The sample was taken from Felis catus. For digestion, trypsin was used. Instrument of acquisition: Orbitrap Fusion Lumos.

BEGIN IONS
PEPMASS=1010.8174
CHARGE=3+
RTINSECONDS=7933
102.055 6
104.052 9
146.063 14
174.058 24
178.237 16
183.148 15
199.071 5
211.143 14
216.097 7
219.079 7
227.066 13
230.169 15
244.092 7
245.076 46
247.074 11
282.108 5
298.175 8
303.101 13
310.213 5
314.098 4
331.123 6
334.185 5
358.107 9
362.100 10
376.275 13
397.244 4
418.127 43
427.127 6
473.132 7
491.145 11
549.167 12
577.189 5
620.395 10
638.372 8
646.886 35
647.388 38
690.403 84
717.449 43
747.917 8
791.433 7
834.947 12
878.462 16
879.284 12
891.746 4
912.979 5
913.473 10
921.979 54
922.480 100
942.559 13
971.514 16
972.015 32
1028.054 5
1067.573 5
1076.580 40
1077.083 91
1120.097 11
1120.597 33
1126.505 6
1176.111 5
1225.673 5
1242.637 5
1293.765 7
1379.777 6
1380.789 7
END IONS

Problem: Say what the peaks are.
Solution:
- y1, 376.275
- y3, 620.395
- y4, 717.449
- y6, 942.559
- y9++, 646.886
- y10++, 690.403
- y11++, 747.917
- y12++, 791.433
- y13++, 834.947
- y14++, 878.462
- y15++, 921.979
- y16++, 971.514
- y17++, 1028.054
- y18++, 1076.580
- y19++, 1120.097
- b1, 174.058
- b2, 303.101
- b3, 418.127
- b4, 549.167
- b7, 879.284
- y9-NH3++, 638.372
- y15-H2O++, 912.979
- y15-NH3++, 913.473
- y18-H2O++, 1067.573
- a1, 146.063
- int. PL-CO, 183.148
- int. PL, 211.143
- int. QS, 216.097
- int. DM-CO, 219.079
- int. ED-H2O, 227.066
- int. DQ, 244.092
- int. ED, 245.076
- int. DM, 247.074
- int. SPL, 298.175
- int. PLV, 310.213
- int. DQS, 331.123
- int. DMD, 362.100
- int. SPLV, 397.244
- int. EDMD, 491.145
- Imm-E, 102.055
- Imm-M, 104.052
- cleaved tag, 230.169
- y9++ M+1, 647.388
- y15++ M+1, 922.480
- y16++ M+1, 972.015
- y18++ M+1, 1077.083

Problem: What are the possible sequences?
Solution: {"[Acetyl]-MEDMDQSPLVSSSSDSPPRPQPPFK[TMT6plex]": "firm"}

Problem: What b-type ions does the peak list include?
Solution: b1, b2, b3, b4 and b7.

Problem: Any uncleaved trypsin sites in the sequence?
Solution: No missed sites.